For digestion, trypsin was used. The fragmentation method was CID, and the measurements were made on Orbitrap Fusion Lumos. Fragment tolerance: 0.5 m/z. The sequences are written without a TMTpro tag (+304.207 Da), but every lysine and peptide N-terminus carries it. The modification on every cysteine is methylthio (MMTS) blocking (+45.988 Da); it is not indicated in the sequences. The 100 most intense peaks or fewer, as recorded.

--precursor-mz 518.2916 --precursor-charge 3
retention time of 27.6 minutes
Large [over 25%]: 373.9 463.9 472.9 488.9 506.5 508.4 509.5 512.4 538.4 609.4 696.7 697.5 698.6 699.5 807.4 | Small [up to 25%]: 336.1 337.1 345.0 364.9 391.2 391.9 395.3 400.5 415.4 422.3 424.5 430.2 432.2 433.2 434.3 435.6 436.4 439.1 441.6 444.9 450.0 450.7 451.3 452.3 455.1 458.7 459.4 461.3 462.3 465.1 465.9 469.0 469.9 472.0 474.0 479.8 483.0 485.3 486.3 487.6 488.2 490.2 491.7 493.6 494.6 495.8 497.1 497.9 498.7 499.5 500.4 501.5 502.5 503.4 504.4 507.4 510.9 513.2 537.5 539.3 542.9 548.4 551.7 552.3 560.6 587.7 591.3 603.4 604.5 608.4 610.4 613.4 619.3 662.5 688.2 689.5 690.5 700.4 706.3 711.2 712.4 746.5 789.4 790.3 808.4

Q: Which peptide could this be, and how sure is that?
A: {"ENASTHASK": 0.99}

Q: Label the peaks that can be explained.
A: [(373.9, "y4++"), (424.5, "y5++"), (451.3, "y1"), (452.3, "y1 isotope"), (472.9, "b6++"), (503.4, "y7++"), (508.4, "b7++"), (512.4, "prec-H2O+++"), (538.4, "y2"), (539.3, "y2 isotope"), (560.6, "y8++"), (609.4, "y3"), (610.4, "y3 isotope"), (619.3, "b3"), (706.3, "b4"), (746.5, "y4"), (807.4, "b5"), (808.4, "b5 isotope")]